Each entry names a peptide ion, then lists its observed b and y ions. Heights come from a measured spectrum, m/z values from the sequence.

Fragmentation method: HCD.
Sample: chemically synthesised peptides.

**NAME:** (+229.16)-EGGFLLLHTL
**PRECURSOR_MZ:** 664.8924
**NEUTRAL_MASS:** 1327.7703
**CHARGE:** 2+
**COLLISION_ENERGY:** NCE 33
peak_mz,relative abundance,Ion
132.102,4.21,y1
233.150,22.11,y2
359.213,9.47,b1
370.208,96.83,y3
416.234,4.21,b2
473.256,6.32,b3
483.293,10.53,y4
548.821,29.47,b8^2+
596.377,3.16,y5
599.345,16.85,b9^2+
620.324,30.52,b4
733.408,75.78,b5
846.492,100.00,b6
959.576,81.05,b7

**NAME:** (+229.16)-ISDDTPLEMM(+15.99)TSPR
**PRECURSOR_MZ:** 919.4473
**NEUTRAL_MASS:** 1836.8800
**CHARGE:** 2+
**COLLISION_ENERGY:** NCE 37
peak_mz,relative abundance,Ion
175.119,16.00,y1
272.172,25.00,y2
343.254,49.00,b1
359.204,27.00,y3
430.286,15.00,b2
460.251,13.00,y4
545.313,50.00,b3
607.287,1.00,y5
660.340,100.00,b4
738.327,4.00,y6
761.388,48.00,b5
858.441,4.00,b6
971.525,16.00,b7
1077.507,3.00,y9
1100.567,33.01,b8
1178.554,4.00,y10
1231.608,14.00,b9
1293.581,2.00,y11

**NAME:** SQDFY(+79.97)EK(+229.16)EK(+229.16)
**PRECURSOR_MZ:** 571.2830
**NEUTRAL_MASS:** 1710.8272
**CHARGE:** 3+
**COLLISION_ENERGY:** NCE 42
peak_mz,relative abundance,Ion
216.098,79.98,b2
331.125,45.00,b3
376.276,79.00,y1
431.792,81.01,y3^2+
496.313,100.00,y4^2+
505.318,56.01,y2
617.828,79.98,y5^2+
691.362,52.00,y6^2+
748.876,54.98,y7^2+
862.576,5.00,y3

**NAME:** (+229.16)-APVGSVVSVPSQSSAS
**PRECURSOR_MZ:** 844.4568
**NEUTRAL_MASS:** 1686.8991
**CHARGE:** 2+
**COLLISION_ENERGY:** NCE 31
peak_mz,relative abundance,Ion
177.087,3.00,y2
301.207,14.00,b1
351.151,4.00,y4
398.260,2.00,b2
479.210,6.00,y5
497.328,6.00,b3
554.350,4.00,b4
566.242,2.00,y6
641.382,17.00,b5
663.294,100.00,y7
740.450,31.01,b6
762.363,6.00,y8
839.519,37.99,b7
926.551,56.01,b8
1025.619,77.00,b9

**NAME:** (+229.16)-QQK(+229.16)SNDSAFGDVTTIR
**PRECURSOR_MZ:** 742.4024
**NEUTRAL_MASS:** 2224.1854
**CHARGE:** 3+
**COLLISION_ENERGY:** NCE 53
peak_mz,relative abundance,Ion
120.081,77.00,Imm-F
175.119,100.00,y1
288.203,17.00,y2
358.229,58.98,b1
389.251,9.00,y3
422.276,7.00,b3^2+
465.792,3.00,b4^2+
486.287,20.00,b2
490.298,6.00,y4
522.814,5.00,b5^2+
580.327,36.01,b6^2+
589.367,26.00,y5
623.843,11.00,b7^2+
659.362,4.00,b8^2+
704.394,2.00,y6
761.415,4.00,y7
818.920,1.00,b11^2+
908.484,1.00,y8
979.521,1.00,y9
1066.553,4.00,y10

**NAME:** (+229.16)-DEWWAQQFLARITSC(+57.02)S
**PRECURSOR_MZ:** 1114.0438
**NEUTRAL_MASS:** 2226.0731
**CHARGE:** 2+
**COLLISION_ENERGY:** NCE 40
peak_mz,relative abundance,Ion
266.081,10.00,y2
345.197,71.00,b1
353.113,4.00,y3
454.160,2.00,y4
474.240,100.00,b2
567.244,2.00,y5
660.319,62.01,b3
723.345,6.00,y6
794.383,8.00,y7
830.925,8.00,b11^2+
846.398,36.01,b4
887.467,1.00,b12^2+
907.467,8.00,y8
917.435,28.00,b5
937.991,2.00,b13^2+
1045.494,18.99,b6
1054.535,9.00,y9
1061.522,1.00,b15^2+
1173.553,13.00,b7
1182.594,8.00,y10
1310.652,10.00,y11
1320.621,7.00,b8
1381.689,18.99,y12
1433.705,2.00,b9
1504.742,1.00,b10
1567.769,12.00,y13
1753.848,5.00,y14
1882.891,5.00,y15

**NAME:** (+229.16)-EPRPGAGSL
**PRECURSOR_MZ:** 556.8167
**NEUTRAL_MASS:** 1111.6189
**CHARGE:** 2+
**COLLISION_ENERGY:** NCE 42
peak_mz,relative abundance,Ion
132.102,18.01,y1
219.134,21.00,y2
276.155,3.00,y3
329.188,2.00,y7^2+
347.193,5.00,y4
355.213,1.00,b4^2+
359.213,91.99,b1
383.724,3.00,b5^2+
404.214,3.00,y5
419.243,2.00,b6^2+
447.753,5.00,b7^2+
456.266,6.00,b2
491.269,13.00,b8^2+
501.267,47.00,y6
612.367,3.00,b3
657.368,1.00,y7
754.421,100.00,y8

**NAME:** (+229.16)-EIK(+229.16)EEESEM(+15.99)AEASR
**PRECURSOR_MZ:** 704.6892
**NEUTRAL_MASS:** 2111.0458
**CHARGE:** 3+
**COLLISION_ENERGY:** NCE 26
peak_mz,relative abundance,Ion
175.119,52.98,y1
262.151,8.00,y2
333.188,100.00,y3
359.213,35.01,b1
415.281,25.00,b3^2+
462.231,10.00,y4
472.297,11.00,b2
479.802,64.01,b4^2+
533.268,15.00,y5
544.324,97.02,b5^2+
608.845,96.00,b6^2+
716.882,89.99,b8^2+
820.885,11.00,y12^2+
825.918,18.01,b10^2+
877.427,23.00,y13^2+
890.440,62.99,b11^2+
896.378,26.00,y8
925.958,13.00,b12^2+
1025.420,16.00,y9
1154.463,13.00,y10

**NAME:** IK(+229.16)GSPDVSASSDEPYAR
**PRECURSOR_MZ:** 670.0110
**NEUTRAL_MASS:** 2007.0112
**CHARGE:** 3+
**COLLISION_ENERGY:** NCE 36
peak_mz,relative abundance,Ion
175.119,40.82,y1
236.178,3.06,b2^2+
246.156,5.10,y2
264.689,3.06,b3^2+
414.245,18.37,b6^2+
463.779,8.16,b7^2+
471.349,15.31,b2
506.272,71.44,y4
528.371,11.22,b3
542.814,4.08,b9^2+
615.403,70.41,b4
635.315,68.36,y5
750.342,23.47,y6
827.482,41.85,b6
837.374,36.74,y7
924.406,100.00,y8
995.443,52.05,y9
1013.583,6.12,b8
1082.475,87.74,y10
1181.543,14.28,y11
1296.570,10.21,y12
1393.623,7.14,y13

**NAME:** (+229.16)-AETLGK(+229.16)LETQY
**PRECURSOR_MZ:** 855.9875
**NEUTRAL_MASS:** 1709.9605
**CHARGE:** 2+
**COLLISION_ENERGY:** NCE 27
peak_mz,relative abundance,Ion
301.207,15.00,b1
310.140,4.00,y2
411.187,4.00,y3
430.250,26.00,b2
529.834,18.99,b6^2+
531.298,18.99,b3
586.376,26.00,b7^2+
644.382,18.99,b4
650.897,75.98,b8^2+
701.421,48.00,b9^2+
765.451,100.00,b10^2+
1010.572,7.00,y6
1058.661,7.00,b6
1067.593,31.01,y7
1171.745,4.00,b7
1180.677,13.00,y8
1281.725,24.00,y9
1300.788,9.00,b8
1401.835,3.00,b9
1410.768,16.00,y10

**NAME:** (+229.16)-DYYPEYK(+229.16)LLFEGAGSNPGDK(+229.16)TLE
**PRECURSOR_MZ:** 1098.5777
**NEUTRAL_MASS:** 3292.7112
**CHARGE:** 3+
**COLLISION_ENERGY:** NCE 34
peak_mz,relative abundance,Ion
345.197,74.02,b1
494.779,15.00,y7^2+
508.260,68.02,b2
671.324,91.99,b3
709.374,77.00,b7^2+
719.450,100.00,y4
765.916,72.02,b8^2+
822.458,83.01,b9^2+
834.477,11.00,y5
891.498,8.00,y6
895.992,40.99,b10^2+
897.419,20.00,b5
960.513,54.98,b11^2+
988.551,87.99,y7
989.024,31.01,b12^2+
1024.543,27.00,b13^2+
1053.053,17.00,b14^2+
1060.483,9.00,b6
1096.569,14.00,b15^2+
1102.594,16.00,y8
1117.625,4.00,y17^2+
1153.591,34.01,b16^2+
1189.626,7.00,y9
1199.157,9.00,y18^2+
1246.648,24.00,y10
1288.141,14.00,b19^2+
1312.205,24.00,y20^2+
1317.685,7.00,y11
1374.706,28.00,y12
1393.736,4.00,y21^2+
1417.740,7.00,b7
1503.749,10.00,y13
1530.824,3.00,b8
1643.909,3.00,b9
1650.817,15.00,y14
1763.901,7.00,y15
1876.985,3.00,y16

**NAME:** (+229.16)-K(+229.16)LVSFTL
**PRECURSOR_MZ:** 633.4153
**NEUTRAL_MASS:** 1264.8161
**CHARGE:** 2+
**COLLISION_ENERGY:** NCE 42
peak_mz,relative abundance,Ion
132.102,6.00,y1
233.150,21.00,y2
443.810,100.00,b4^2+
517.344,26.00,b5^2+
567.868,12.00,b6^2+
587.428,22.00,b1
700.512,13.00,b2
799.581,9.00,b3
886.613,9.00,b4
1033.681,2.00,b5

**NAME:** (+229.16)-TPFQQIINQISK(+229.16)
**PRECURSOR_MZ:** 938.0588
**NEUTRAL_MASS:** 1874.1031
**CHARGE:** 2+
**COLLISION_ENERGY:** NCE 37
peak_mz,relative abundance,Ion
331.218,100.00,b1
376.276,34.01,y1
428.271,1.00,b2
463.308,72.02,y2
575.339,16.00,b3
576.392,33.01,y3
703.398,28.00,b4
704.450,26.00,y4
772.954,8.00,y11^2+
818.493,60.01,y5
831.456,49.00,b5
931.577,54.98,y6
944.540,36.01,b6
1044.661,26.00,y7
1057.624,18.99,b7
1171.667,12.00,b8
1172.720,20.00,y8
1299.726,14.00,b9
1300.779,11.00,y9
1412.810,7.00,b10
1447.847,3.00,y10
1499.842,3.00,b11
1544.900,31.01,y11